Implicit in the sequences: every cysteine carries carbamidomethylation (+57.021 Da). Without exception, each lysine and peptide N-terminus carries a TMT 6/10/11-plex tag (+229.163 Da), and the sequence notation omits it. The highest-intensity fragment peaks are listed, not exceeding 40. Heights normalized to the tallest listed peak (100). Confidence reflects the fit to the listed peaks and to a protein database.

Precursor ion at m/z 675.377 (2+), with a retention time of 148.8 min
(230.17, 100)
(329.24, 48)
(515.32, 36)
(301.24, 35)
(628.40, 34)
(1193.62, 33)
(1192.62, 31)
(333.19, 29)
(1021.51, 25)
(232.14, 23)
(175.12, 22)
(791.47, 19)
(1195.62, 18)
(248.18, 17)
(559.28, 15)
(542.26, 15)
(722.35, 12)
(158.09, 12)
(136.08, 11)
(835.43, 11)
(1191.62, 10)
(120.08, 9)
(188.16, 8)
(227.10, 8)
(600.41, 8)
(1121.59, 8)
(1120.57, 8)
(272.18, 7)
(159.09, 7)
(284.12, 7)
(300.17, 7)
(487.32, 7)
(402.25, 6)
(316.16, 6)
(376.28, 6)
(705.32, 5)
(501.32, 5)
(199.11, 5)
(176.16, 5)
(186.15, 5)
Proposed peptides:
1. VWIYPEGTR (confidence 99%)
Modified residues: only the fixed ones
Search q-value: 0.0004
Protein match: 1-acyl-sn-glycerol-3-phosphate acyltransferase beta (AGPAT2, O15120)
Protein positions: 167-175
Protein's organism: Homo sapiens
Precursor neutral mass: 1348.739 Da
Residues whose order the peaks leave open: P5-E6, G7-T8
Identified fragments: 230.17 = cleaved tag; 329.24 = b1+; 515.32 = b2+; 301.24 = a1+; 628.40 = b3+; 333.19 = y3+; 1021.51 = y8+; 175.12 = y1+; 791.47 = b4+; 559.28 = y5+; 542.26 = y5-NH3+; 722.35 = y6+; 158.09 = y1-NH3+; 136.08 = imm Y; 835.43 = y7+; 227.10 = internal-PE; 600.41 = a3+; 272.18 = internal-WI-CO; 159.09 = imm W; 284.12 = internal-PEG; 300.17 = internal-WI; 487.32 = a2+; 316.16 = y3-NH3+; 705.32 = y6-NH3+; 199.11 = internal-PE-CO

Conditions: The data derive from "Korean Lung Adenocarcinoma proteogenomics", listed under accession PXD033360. The sample is from Homo sapiens. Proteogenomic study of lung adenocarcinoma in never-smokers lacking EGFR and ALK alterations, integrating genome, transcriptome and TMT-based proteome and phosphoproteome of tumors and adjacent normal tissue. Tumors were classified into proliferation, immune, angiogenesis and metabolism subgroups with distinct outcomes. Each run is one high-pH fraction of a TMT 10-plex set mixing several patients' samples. Recorded for this sample: material: lung tissue; clinical group: never-smoker lung adenocarcinoma without EGFR or ALK alteration; extract: tryptic peptides, high-pH reversed-phase fraction, global proteome; fraction: 16. The peptides come from proteins digested with trypsin. Fragmentation: HCD; instrument: Q Exactive.